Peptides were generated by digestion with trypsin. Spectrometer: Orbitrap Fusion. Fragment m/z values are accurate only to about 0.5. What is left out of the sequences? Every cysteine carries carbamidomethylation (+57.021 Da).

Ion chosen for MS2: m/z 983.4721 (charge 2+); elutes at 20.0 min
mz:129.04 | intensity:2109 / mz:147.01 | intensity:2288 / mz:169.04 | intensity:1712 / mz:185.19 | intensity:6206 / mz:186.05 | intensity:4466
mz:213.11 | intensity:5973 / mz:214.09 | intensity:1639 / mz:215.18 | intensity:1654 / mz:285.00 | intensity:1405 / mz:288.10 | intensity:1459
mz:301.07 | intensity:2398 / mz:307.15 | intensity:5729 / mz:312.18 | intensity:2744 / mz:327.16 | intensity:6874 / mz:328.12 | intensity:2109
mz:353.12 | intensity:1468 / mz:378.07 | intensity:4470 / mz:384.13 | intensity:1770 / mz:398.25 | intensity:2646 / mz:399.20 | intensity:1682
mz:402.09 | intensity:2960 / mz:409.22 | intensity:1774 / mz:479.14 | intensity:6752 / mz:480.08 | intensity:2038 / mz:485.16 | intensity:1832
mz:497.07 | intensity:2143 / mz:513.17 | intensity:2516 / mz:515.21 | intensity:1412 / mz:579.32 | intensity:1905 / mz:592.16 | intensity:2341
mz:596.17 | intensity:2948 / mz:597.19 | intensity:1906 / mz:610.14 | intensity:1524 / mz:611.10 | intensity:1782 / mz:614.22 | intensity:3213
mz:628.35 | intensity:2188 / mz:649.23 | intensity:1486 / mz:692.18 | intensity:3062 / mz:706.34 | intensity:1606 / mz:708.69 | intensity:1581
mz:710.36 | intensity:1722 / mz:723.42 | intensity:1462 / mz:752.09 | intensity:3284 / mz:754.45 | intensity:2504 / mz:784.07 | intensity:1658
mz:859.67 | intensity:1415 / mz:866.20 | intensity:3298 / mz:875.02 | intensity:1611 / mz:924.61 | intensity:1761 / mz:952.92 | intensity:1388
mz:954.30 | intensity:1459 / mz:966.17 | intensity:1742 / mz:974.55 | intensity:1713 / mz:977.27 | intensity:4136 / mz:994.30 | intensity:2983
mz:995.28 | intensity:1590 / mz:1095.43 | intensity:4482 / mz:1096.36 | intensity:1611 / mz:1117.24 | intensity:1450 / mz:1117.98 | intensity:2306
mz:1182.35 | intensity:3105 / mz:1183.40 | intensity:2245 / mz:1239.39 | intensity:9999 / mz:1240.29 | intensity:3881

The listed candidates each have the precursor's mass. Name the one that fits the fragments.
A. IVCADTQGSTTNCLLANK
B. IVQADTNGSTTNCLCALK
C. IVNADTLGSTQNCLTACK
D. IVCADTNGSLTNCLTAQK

C, IVNADTLGSTQNCLTACK. b and y ions matched: 2 for A, 3 for B, 17 for C and 3 for D.

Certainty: 0.99
Annotation: y_1 (147.01) | y_2 (307.15) | y_3 (378.07) | y_4 (479.14) | y_5 (592.16) | y_6 (752.09) | y_7 (866.20) | y_8 (994.30) | y_9 (1095.43) | y_10 (1182.35) | y_11 (1239.39) | b_2 (213.11) | b_3 (327.16) | b_4 (398.25) | b_5 (513.17) | b_6 (614.22) | y_1-H2O (129.04) | b_6-H2O (596.17) | b_7-NH3 (710.36) | b_10-H2O (954.30) | a_2 (185.19) | a_5 (485.16) | precursor-H2O++ (974.55) | y_4 13C (480.08) | y_8 13C (995.28) | y_9 13C (1096.36) | y_10 13C (1183.40) | y_11 13C (1240.29)